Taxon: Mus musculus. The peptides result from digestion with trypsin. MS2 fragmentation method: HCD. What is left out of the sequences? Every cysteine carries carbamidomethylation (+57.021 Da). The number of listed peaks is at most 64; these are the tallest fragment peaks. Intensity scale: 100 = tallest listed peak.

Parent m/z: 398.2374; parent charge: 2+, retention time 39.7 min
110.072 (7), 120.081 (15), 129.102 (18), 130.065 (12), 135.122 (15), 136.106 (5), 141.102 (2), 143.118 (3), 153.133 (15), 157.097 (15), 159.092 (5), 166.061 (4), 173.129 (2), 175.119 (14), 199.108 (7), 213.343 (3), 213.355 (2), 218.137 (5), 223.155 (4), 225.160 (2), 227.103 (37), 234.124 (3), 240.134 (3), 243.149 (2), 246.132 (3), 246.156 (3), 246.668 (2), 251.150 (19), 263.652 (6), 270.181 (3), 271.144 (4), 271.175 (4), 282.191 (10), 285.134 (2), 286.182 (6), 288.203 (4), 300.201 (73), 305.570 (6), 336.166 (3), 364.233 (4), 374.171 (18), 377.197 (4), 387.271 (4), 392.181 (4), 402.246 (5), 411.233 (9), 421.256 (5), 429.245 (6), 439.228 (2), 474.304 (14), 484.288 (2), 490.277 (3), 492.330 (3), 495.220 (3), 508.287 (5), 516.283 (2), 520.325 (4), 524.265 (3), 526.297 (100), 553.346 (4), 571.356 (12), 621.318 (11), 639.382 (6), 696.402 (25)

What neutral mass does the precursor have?
Computed: 794.460 Da. Method: (m/z − 1.00728) × 2.

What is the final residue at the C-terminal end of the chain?
K = lysine.

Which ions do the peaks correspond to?
| m/z | ion |
|---|---|
| 153.133 | y1 |
| 300.201 | y2 |
| 429.245 | y3 |
| 526.297 | y4 |
| 263.652 | y4^2 |
| 639.382 | y5 |
| 696.402 | y6 |
| 157.097 | b2 |
| 270.181 | b3 |
| 135.122 | y1-H2O |
| 136.106 | y1-NH3 |
| 282.191 | y2-H2O |
| 411.233 | y3-H2O |
| 508.287 | y4-H2O |
| 129.102 | a2 |
| 199.108 | internal PE-CO |
| 227.103 | internal PE |
| 374.171 | internal PEF |
| 120.081 | Imm-F |

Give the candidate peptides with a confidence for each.
VGIPEFK[Label:13C(6)] (secure, 99%)